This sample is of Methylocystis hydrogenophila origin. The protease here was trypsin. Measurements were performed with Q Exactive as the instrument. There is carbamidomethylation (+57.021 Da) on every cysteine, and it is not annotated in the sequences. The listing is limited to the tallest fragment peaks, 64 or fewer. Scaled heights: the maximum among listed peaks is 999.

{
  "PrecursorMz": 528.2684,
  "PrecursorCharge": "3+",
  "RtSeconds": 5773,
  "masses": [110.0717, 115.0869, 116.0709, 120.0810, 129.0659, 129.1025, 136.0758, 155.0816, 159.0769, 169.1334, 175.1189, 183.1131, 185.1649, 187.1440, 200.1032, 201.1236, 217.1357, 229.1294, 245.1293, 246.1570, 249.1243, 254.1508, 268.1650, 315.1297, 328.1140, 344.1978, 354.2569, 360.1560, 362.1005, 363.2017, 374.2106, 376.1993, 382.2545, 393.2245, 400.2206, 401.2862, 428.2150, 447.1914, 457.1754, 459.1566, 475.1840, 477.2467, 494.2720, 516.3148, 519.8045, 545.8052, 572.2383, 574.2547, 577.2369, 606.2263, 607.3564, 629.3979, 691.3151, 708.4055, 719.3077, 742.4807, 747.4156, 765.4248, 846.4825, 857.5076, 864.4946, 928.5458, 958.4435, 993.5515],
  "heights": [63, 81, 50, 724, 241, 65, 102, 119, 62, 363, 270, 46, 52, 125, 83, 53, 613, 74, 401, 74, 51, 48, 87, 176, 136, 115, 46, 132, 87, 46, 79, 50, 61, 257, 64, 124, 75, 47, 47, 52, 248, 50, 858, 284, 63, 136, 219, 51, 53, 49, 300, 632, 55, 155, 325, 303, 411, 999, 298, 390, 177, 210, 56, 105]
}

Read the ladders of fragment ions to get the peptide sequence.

Precursor m/z 528.2684, charge 3+, neutral mass 1581.783 Da.

y-ion series, C-terminus onward, starting at 19.018 (water plus a proton):
y1 175.1189: +156.1011 = R
y2 246.1570: +71.0381 = A
y3 393.2245: +147.0675 = F
y4 494.2720: +101.0475 = T
y5 607.3564: +113.0844 = L/I
y6 708.4055: +101.0491 = T
y7 765.4248: +57.0193 = G
y8 864.4946: +99.0698 = V
What remains between the final y ion and the whole peptide (MH+)? 718.30 = an unresolved gap

Starting from a proton (1.007), the b series reads from the N-terminus:
b2 245.1293: +244.1220 = possibly F + P, or L/I + M
b3 360.1560: +115.0267 = D
b4 475.1840: +115.0280 = D
b5 572.2383: +97.0543 = P
b6 719.3077: +147.0694 = F

So far the sequence reads [244.1220 Da]DDPFVGTLTFAR, with masses in place of the unread parts. L stands for leucine or isoleucine, which have the same mass.

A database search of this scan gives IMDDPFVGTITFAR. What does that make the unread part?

Gap 244.1220 -> IM (244.125)
Peptide mass: 1581.786 Da (calculated).

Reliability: 0.99
Matched peaks:
Imm-F: 120.0810
int(GT): 159.0769
y1: 175.1189
a2: 217.1357
y2-NH3: 229.1294
b2: 245.1293
y2: 246.1570
int(TF): 249.1243
int(DDP): 328.1140
int(PFV): 344.1978
b3: 360.1560
int(MDD): 362.1005
y7-H2O 2+: 374.2106
y3-NH3: 376.1993
y3: 393.2245
a4: 447.1914
b4-H2O: 457.1754
int(MDDP): 459.1566
b4: 475.1840
y4-NH3: 477.2467
y4: 494.2720
y10-H2O 2+: 545.8052
b5: 572.2383
y5: 607.3564
a6: 691.3151
y6: 708.4055
b6: 719.3077
y7-H2O: 747.4156
y7: 765.4248
y8-H2O: 846.4825
y8: 864.4946
y9-H2O: 993.5515
Likely interfering peptide: GAADILDLIR [z=2] - b2 129.0659, b3 200.1032, b4 315.1297, y3 401.2862, b5 428.2150, y4 516.3148, y5 629.3979, y6 742.4807, y7 857.5076, y8 928.5458